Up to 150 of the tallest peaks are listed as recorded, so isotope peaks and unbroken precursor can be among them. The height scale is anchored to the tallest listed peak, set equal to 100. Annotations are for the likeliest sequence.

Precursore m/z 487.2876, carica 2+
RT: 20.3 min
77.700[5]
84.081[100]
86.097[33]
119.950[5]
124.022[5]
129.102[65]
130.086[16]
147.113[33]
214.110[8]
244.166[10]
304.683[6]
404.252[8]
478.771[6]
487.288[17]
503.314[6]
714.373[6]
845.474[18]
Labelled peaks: y1 +K at 147.113; y4 +GSI at 404.252; y5 +V at 503.314; y9 at 845.474; b8 at 714.373; y1-H2O at 129.102; y1-NH3 at 130.086; parent-NH3^2 at 478.771; parent^2 at 487.288; imm(K-NH3) at 84.081; imm(L/I) at 86.097
Match: KGDAVVGSIK (very high)
Calculated monoisotopic mass: 972.5604 Da | Error: +0.3 ppm | Backbone bonds with an ion: 5 of 9 | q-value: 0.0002 | Precursor neutral mass: 972.561 Da | Residues the ladder does not order: G2-V5, G7-S8

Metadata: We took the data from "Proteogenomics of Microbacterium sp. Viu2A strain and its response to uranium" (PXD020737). The specimen is from Microbacterium sp. Proteins separated briefly by SDS-PAGE, excised as polyacrylamide bands, trypsin-digested; peptides analysed by nanoLC-MS/MS on a Q Exactive HF with a 180-min gradient. The sample: strain: Viu2A. Digestion protease: trypsin. Which instrument? Q Exactive HF.